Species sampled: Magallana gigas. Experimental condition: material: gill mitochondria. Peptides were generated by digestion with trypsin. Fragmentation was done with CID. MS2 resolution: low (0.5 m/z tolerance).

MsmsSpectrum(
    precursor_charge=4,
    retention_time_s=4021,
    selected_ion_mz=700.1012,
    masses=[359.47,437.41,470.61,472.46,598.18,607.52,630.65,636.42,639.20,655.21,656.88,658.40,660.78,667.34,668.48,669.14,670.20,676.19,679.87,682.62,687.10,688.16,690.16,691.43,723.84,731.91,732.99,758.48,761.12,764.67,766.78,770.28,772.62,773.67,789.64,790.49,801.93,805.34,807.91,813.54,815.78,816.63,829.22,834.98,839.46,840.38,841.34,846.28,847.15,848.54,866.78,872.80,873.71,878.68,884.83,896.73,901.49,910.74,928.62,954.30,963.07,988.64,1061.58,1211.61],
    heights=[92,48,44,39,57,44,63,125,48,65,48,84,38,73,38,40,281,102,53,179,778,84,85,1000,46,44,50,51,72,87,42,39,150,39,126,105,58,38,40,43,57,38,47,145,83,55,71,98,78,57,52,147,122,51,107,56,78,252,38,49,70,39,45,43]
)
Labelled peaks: {"y3 +VLK": 359.47, "y4 +L": 472.46, "y5 +W": 658.40, "y6 +N": 772.62, "y8 +DT": 988.64, "b14²⁺": 848.54, "b16²⁺ +ND": 963.07, "b14-H2O²⁺": 839.46, "b17³⁺ or b11²⁺": 676.19, "y6 M+1": 773.67}
First choice: EVIHPVYEEVRDDNNDTNWLVLK [0.99]
Modifications: none; Elemental formula: C124H189N33O41; Mass error: +1.4 ppm; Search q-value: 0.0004; Neutral mass: 2796.376 Da; Residues whose order the peaks leave open: E1-N14, V21-K23